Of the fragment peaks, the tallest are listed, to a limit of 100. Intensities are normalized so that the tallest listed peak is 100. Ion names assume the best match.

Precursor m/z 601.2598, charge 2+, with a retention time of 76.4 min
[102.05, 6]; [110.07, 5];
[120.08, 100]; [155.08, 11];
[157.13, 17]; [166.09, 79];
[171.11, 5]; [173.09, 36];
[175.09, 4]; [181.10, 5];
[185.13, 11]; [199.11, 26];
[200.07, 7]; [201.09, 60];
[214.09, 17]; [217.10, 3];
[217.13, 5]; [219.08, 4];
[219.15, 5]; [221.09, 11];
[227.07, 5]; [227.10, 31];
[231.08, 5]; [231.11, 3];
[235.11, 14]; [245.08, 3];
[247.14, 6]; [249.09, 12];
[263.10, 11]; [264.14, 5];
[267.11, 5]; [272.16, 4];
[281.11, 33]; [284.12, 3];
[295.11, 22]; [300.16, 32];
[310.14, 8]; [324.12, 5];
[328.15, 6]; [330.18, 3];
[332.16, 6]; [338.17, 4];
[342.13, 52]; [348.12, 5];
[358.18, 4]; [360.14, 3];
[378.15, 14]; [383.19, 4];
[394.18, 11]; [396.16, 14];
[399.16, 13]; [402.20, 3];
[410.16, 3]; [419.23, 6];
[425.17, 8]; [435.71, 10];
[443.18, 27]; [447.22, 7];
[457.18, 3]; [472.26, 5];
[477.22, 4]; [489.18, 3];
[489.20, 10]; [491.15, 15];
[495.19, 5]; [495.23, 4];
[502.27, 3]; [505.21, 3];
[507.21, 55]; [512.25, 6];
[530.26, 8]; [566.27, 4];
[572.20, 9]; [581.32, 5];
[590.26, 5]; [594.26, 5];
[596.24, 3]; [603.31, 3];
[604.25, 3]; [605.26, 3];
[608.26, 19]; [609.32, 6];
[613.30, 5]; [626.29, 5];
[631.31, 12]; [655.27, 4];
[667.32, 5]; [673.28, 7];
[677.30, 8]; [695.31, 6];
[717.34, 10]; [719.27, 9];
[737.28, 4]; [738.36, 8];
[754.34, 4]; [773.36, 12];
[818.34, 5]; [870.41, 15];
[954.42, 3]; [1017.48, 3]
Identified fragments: 120.08: imm. F | 166.09: y1 | 201.09: b2 | 507.21: y4 | 342.13: internal-PED | 173.09: a2 | 281.11: y2 | 300.16: b3 | 227.10: internal-PE | 443.18: internal-TPED | 199.11: internal-TP | 295.11: internal-FM[Oxidation] | 608.26: y5 | 396.16: internal-FM[Oxidation]T | 378.15: internal-FM[Oxidation]T-H2O | 249.09: internal-M[Oxidation]T | 631.31: b6-CH4SO | 263.10: y2-H2O | 394.18: internal-VFM[Oxidation] | 489.20: y4-H2O | 310.14: internal-TPE-H2O | 677.30: b6-H2O | 530.26: b5-CH4SO | 447.22: b4 | 419.23: a4 | 247.14: internal-VF | 328.15: internal-TPE | 695.31: b6 | 594.26: b5 | 227.07: internal-ED-H2O | 231.08: internal-M[Oxidation]T-H2O | 667.32: a6 | 219.15: internal-VF-CO | 324.12: internal-PED-H2O | 171.11: internal-TP-CO | 181.10: internal-TP-H2O | 566.27: a5 | 737.28: y6-H2O | 495.23: internal-VFM[Oxidation]T | 272.16: a3 | 245.08: internal-ED | 410.16: y3
Possible sequences:
- AEVFM[Oxidation]TPEDF | 0.99
Modifications: oxidation on M5 | Elemental formula: C54H76N10O19S | Calculated mass: 1200.5009 Da | Precursor mass error: +3.5 ppm | Intensity explained: 68% | Bonds covered: 8 of 9 | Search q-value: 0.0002 | From protein: Calcium uptake protein 1, mitochondrial (MICU1, Q9BPX6) | Position in protein: 143-152 | Observed mass: 1200.505 Da | Order taken from the database: A1-E2

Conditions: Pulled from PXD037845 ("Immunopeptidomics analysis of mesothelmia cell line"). The sample comes from Homo sapiens. Enzyme: none (no digestion step). Mass spectrometer used: Orbitrap Fusion.